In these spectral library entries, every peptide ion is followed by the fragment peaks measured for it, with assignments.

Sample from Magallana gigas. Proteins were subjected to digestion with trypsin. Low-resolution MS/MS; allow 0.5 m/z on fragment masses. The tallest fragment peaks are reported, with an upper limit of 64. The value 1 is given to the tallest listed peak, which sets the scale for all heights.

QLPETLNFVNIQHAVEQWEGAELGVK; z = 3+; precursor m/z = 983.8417
534.2:0.024
647.4:0.042
673.4:0.093 = y7
674.5:0.036 = y7 isotope
682.9:0.036
777.0:0.033 = y14(2+)
794.6:0.045
802.6:0.050 = y8
803.6:0.033
844.0:0.028
861.1:0.032
897.6:0.068
898.3:0.095
903.8:0.875 = y24(3+)
908.7:0.023
909.5:0.040
915.0:0.061
926.4:0.035
941.8:0.030
948.1:0.045
954.4:0.065
955.2:0.067
959.6:0.025
967.3:0.025
972.6:0.225 = b17-18(2+)
974.7:0.035
989.6:0.022
1004.3:0.083 = y18(2+)
1018.3:0.036
1039.6:0.027
1053.3:0.037
1066.1:0.077
1077.3:0.059
1078.2:0.065
1113.9:0.047
1116.6:0.028 = y10
1119.8:0.035
1125.2:0.038
1130.3:0.090 = b19-18(2+)
1134.7:0.243 = y20(2+)
1135.5:0.055
1138.9:0.023
1139.8:0.029
1151.4:0.036
1191.0:0.042
1191.8:0.056
1194.8:0.024
1198.5:0.031
1199.1:0.031
1219.8:0.036
1241.8:0.047
1245.7:0.054 = y11
1246.7:0.030 = y11 isotope
1258.9:0.023
1259.8:0.029
1283.6:0.023
1306.3:0.023 = y23(2+)
1315.5:0.023
1344.6:0.040
1345.9:0.039
1346.6:0.030
1355.0:1.000 = y24(2+)
1355.7:0.386
1393.8:0.042
How sure: 99%

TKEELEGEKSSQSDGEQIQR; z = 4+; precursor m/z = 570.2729
226.2:0.070
230.2:0.050 = b2
244.2:0.360
272.6:0.076
303.3:0.144 = y2
357.2:0.113
365.9:0.074
416.3:0.153 = y3
449.3:0.052
456.3:0.085
478.4:0.077
484.5:0.047
511.1:0.058
512.0:0.047
517.1:0.121 = y14(3+) or b14(3+)
528.9:0.047
532.1:0.050
534.1:0.061
536.1:0.075
538.4:0.058
543.4:0.046
544.4:0.297 = y4
545.4:0.106 = y4 isotope
546.2:0.052
547.0:0.080
548.1:0.063
549.0:0.067
552.5:0.135
553.4:0.241
554.3:0.113
557.5:0.140 = b10-18(2+)
558.5:0.087
560.7:0.130
561.5:1.000
562.4:0.317
564.1:0.066
578.8:0.059
615.8:0.251
621.7:0.135
653.6:0.128
659.5:0.206 = b18(3+)
674.0:0.235 = b12(2+)
675.0:0.108
684.3:0.082
690.4:0.048
691.4:0.100
692.4:0.080
696.2:0.135
702.2:0.203
717.6:0.077 = b13(2+)
724.2:0.049
725.0:0.056
730.4:0.076
775.1:0.175 = y14(2+) or b14(2+)
783.4:0.060
790.5:0.047
791.4:0.076
803.5:0.057 = b15(2+)
859.0:0.091 = b16-18(2+)
868.5:0.095
912.4:0.171
923.1:0.136 = b17-18(2+)
924.0:0.055
932.2:0.104 = b17(2+)
How sure: 99%

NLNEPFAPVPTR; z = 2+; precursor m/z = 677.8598
373.3:0.565 = y3
443.0:0.175 = y8(2+)
471.2:0.386 = b4
533.2:0.251
560.5:0.140
562.2:0.186
563.6:0.264
564.5:0.253
566.3:0.149
569.3:0.400 = y5
570.3:0.350
577.3:0.175
578.3:0.207
592.4:0.577
619.1:0.150
620.3:0.264
632.6:0.141
633.4:0.214
635.5:0.171
640.5:0.306 = y6
642.6:0.285
645.2:0.170
646.2:0.178
647.2:0.286
648.3:0.182
650.3:0.254
651.5:0.335
656.1:0.408
657.1:0.330
659.4:0.448
660.4:0.678
663.7:0.142
665.6:0.700
666.4:0.274
668.1:0.799
669.1:0.915 = precursor-18(2+)
669.9:0.183
671.4:0.175
689.4:0.475
690.3:0.179
729.4:0.146
733.3:0.162
748.5:0.175
749.3:0.146
769.2:0.428
777.4:0.635
778.4:0.238
786.4:0.161 = b7
788.4:0.303
789.4:0.188
806.4:0.152
811.4:0.279
812.3:0.160
842.2:0.192
843.1:0.214
878.4:0.181
884.5:1.000 = y8
885.5:0.433 = y8 isotope
901.6:0.142
982.5:0.322 = b9
991.4:0.150
1013.4:0.237 = y9
1127.5:0.274 = y10
1128.6:0.177 = y10 isotope
How sure: 99%

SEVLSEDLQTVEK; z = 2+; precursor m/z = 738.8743
217.1:0.077 = b2
276.2:0.098 = y2
316.2:0.241 = b3
429.3:0.212 = b4
476.2:0.354 = y4
513.9:0.084
604.3:0.222 = y5
622.0:0.192 = y11-18(2+)
627.3:0.094 = b6-18
630.9:0.391 = y11(2+)
645.4:0.088 = b6
672.3:0.086
675.5:0.080
681.4:0.175
689.6:0.121
706.6:0.129
707.6:0.096
710.0:0.082
712.3:0.844
713.0:0.076
714.3:0.085
716.5:0.079
717.7:0.274
720.6:0.229
721.5:0.230
722.9:0.088
725.2:0.076
726.1:0.084
727.0:0.161
729.7:0.715 = precursor-18(2+)
730.4:0.329
757.7:0.104
760.3:0.110 = b7
785.7:0.126
804.3:0.076
815.6:0.175
827.2:0.075
831.5:0.077
832.4:0.403 = y7
833.5:0.089 = y7 isotope
836.3:0.093
842.8:0.078
855.5:0.080 = b8-18
868.2:0.145
873.4:0.173 = b8
877.3:0.076
878.4:0.165
885.7:0.103
890.2:0.108
961.4:0.387 = y8
962.5:0.092 = y8 isotope
983.4:0.081 = b9-18
1001.4:0.305 = b9
1002.4:0.091 = b9 isotope
1030.5:0.080 = y9-18
1048.4:1.000 = y9
1049.5:0.209 = y9 isotope
1102.3:0.079 = b10
1161.5:0.419 = y10
1162.6:0.122 = y10 isotope
1183.6:0.150 = b11-18
1201.6:0.108 = b11
1260.7:0.098 = y11
1330.6:0.126 = b12
How sure: 99%

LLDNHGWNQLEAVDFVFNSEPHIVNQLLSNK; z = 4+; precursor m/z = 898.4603
531.5:0.091
539.7:0.073 = b9(2+)
632.0:0.212 = y11(2+)
661.1:0.136 = b11(2+)
687.6:0.128
688.6:0.076
689.6:0.087
696.6:0.331 = b12(2+) or y12(2+)
732.0:0.088
737.7:0.103
740.6:0.072
746.1:0.135 = b13(2+)
797.3:0.229
798.2:0.085
803.7:0.213 = b14(2+)
804.5:0.089
825.6:0.079
836.4:0.084 = b7
838.6:0.084 = y22(3+)
853.7:0.073
863.1:0.080
864.1:0.171
868.5:0.088
870.7:0.797 = y15(2+)
871.8:0.204
872.6:0.074
876.8:0.112 = b15(2+)
877.5:0.113
878.1:0.119
879.2:0.092
880.5:0.077
881.5:0.121
883.6:0.076
885.6:0.077
887.0:0.116
889.7:0.082
920.3:0.229
921.1:0.108
950.7:0.094
984.5:0.085
985.7:0.095
987.0:0.091
993.8:0.370 = y17(2+)
994.5:0.084
995.3:0.095
1004.7:0.092
1042.2:0.130
1043.0:0.077
1051.3:1.000 = y18(2+)
1052.3:0.321
1058.2:0.126
1059.5:0.137
1063.2:0.104
1079.7:0.072
1100.9:0.391 = y19(2+) or b19(2+)
1101.7:0.163
1122.5:0.102
1136.3:0.379 = y20(2+)
1137.2:0.175
1165.3:0.125 = b20(2+)
1191.7:0.073 = b10
1200.9:0.324 = y21(2+)
1201.6:0.112
1257.7:0.089
How sure: 99%